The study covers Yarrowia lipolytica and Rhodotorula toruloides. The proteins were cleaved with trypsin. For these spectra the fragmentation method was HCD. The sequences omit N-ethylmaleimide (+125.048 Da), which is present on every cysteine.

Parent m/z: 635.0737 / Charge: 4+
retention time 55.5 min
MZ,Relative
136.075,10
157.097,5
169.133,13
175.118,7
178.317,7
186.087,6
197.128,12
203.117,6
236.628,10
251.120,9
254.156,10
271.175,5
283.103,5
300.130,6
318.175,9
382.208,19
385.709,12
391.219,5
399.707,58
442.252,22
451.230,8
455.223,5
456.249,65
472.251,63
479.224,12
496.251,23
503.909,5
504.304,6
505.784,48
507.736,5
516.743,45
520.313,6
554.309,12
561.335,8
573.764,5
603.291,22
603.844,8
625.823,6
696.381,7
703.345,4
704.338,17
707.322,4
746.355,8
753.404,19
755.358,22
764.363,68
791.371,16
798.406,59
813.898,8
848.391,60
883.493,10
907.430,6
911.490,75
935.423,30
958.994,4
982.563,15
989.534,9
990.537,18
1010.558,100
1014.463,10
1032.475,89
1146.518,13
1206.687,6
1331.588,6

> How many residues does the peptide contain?
Residues: 23.

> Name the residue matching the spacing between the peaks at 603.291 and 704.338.
Here the gap is 101.047, a match for threonine (T) with its residue mass of 101.048.

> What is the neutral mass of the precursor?
2536.266 Da, calculated as (m/z − 1.00728) × 4.

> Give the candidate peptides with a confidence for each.
RPHIMYIVPVGQNPSGSTMPAER - very strong

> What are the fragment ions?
[(136.075, "imm. Y"), (157.097, "internal VG"), (169.133, "internal VP-28"), (175.118, "y1"), (186.087, "internal GQ"), (197.128, "internal VP"), (236.628, "y4^2"), (300.130, "internal GQN"), (318.175, "b5^2"), (382.208, "internal PVGQ"), (391.219, "b3"), (399.707, "b6^2"), (455.223, "y4-17"), (456.249, "b7^2"), (472.251, "y4"), (496.251, "internal PVGQN"), (504.304, "b4"), (505.784, "b8^2"), (507.736, "y10-18^2"), (516.743, "y10^2"), (554.309, "b9^2"), (573.764, "y11^2"), (603.291, "y5"), (603.844, "b10^2"), (696.381, "b12^2"), (704.338, "y6"), (707.322, "y14-17^2"), (753.404, "b13^2"), (755.358, "y15-18^2"), (764.363, "y15^2"), (791.371, "y7"), (798.406, "b6"), (813.898, "y16^2"), (848.391, "y8"), (883.493, "a7"), (911.490, "b7"), (935.423, "y9"), (958.994, "b18-18^2"), (982.563, "a8"), (1010.558, "b8"), (1014.463, "y10-18"), (1032.475, "y10"), (1146.518, "y11"), (1206.687, "b10"), (1331.588, "y13")]

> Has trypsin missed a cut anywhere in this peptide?
Zero.

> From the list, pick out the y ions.
y1, y4, y5, y6, y7, y8, y9, y10, y11, y13, y15 and y16.

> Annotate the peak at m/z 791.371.
The peak at m/z 791.371 is assigned to y7, which represents the last 7 residues (STMPAER), charge 1+.

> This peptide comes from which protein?
Pyridoxal phosphate-dependent transferase (FGENESH: predicted gene_6.377, A0A0K3CCW5, Rhodotorula toruloides), residues 208 to 230.